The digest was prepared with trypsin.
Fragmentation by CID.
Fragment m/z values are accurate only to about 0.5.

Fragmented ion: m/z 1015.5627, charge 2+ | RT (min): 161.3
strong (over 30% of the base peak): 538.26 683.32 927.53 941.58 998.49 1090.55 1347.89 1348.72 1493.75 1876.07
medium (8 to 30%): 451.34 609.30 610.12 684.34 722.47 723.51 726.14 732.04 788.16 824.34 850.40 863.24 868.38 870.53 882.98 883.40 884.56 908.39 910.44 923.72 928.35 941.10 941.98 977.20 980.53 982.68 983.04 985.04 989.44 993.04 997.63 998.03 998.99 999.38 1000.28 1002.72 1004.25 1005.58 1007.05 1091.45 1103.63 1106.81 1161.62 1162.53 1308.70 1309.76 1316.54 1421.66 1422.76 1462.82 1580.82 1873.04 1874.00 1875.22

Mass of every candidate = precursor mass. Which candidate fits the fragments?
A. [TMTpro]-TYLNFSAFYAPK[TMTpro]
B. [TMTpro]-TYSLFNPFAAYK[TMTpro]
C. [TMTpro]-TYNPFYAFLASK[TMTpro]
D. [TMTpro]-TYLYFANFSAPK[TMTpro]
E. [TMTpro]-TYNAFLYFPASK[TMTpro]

Answer: C
Count of matched b and y ions: 3 for A, 2 for B, 12 for C, 3 for D and 6 for E.

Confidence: confident, 99%
Identified fragments:
* 451.34 = y1
* 538.26 = y2
* 609.30 = y3
* 683.32 = b3
* 722.47 = y4
* 910.44 = b5-17
* 927.53 = b5
* 928.35 = b5 isotope
* 1090.55 = b6
* 1091.45 = b6 isotope
* 1103.63 = y7
* 1161.62 = b7
* 1308.70 = b8
* 1309.76 = b8 isotope
* 1347.89 = y9
* 1421.66 = b9
* 1422.76 = b9 isotope